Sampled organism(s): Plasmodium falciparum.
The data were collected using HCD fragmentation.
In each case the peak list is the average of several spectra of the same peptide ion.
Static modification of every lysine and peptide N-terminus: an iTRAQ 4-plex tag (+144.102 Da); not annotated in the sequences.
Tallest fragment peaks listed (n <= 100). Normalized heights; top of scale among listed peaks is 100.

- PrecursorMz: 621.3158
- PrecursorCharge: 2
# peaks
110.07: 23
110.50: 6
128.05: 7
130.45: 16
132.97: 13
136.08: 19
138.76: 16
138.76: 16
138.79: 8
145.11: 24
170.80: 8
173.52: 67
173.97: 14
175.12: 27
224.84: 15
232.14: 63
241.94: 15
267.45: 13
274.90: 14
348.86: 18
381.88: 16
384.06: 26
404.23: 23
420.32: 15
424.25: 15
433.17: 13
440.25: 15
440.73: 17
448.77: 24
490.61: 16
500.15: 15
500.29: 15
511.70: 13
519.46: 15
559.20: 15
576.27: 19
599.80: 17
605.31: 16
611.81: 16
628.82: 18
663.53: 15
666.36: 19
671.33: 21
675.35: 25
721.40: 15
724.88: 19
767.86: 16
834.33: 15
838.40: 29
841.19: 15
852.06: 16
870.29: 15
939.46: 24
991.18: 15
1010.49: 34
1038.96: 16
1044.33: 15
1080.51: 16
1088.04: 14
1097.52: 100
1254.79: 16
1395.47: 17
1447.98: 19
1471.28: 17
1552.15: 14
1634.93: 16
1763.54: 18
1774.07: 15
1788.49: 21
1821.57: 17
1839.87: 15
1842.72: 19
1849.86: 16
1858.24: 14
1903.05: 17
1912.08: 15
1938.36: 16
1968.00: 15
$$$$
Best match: SATYVNTEGR - confident
Formula: C49[13C]3H84N15[15N]O19; Intensity explained: 21%; Backbone bonds with an ion: 7 of 9
Marked peaks:
175.12,y1
576.27,y5
675.35,y6
838.40,y7
939.46,y8
232.14,b1
404.23,b3
666.36,b5
1010.49,b8
136.08,imm Y
145.11,cleaved tag